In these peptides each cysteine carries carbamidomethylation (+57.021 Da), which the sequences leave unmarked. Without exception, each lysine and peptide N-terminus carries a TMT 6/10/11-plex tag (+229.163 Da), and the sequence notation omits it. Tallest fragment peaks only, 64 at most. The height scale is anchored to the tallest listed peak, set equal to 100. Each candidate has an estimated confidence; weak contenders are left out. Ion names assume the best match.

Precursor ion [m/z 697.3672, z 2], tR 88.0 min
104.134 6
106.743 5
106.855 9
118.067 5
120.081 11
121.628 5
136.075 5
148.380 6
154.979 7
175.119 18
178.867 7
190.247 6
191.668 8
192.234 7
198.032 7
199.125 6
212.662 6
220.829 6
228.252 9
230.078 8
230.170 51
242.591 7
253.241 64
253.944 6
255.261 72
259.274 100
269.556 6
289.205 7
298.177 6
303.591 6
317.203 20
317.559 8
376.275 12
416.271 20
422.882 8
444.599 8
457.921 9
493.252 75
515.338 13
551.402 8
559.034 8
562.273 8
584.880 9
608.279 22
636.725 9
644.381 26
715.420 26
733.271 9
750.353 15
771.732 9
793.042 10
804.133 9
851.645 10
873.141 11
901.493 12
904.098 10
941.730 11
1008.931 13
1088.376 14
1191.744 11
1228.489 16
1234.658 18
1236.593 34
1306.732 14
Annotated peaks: [(175.119, "y1 +R"), (493.252, "y4 +NFG"), (608.279, "y5 +N[+0.9840]"), (750.353, "y7 +AA"), (317.203, "b1 +S"), (416.271, "b2 +V"), (515.338, "b3 +V"), (644.381, "b4 +E"), (715.420, "b5 +A"), (289.205, "a1"), (120.081, "Imm-F"), (230.170, "cleaved tag")]
Leading candidate: SVVEAAN[+0.9840]NFGR
Posterior probability: 99%
Monoisotopic mass: 1392.7200 Da; Precursor mass error: -0.1 ppm; Bonds covered: 8 of 10; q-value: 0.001; From protein: NAD(P) transhydrogenase, mitochondrial (MGAL_10B079845, A0A8B6HSX3); Location: 192-202; Species: Mytilus galloprovincialis; Precursor neutral mass: 1392.720 Da; Order not fixed by the main ion series: N8-G10

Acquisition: The sample comes from Mytilus galloprovincialis. The sample: run type: fraction series; material: gills; mixed conditions: control, solvent control (acetone) and TDCPP 10 µg/L at 7 and 28 days; extract: high pH reversed-phase peptide fraction; fraction: fraction 2. Peptides were produced with trypsin as the protease. Measurements were performed with LTQ Orbitrap Elite as the instrument.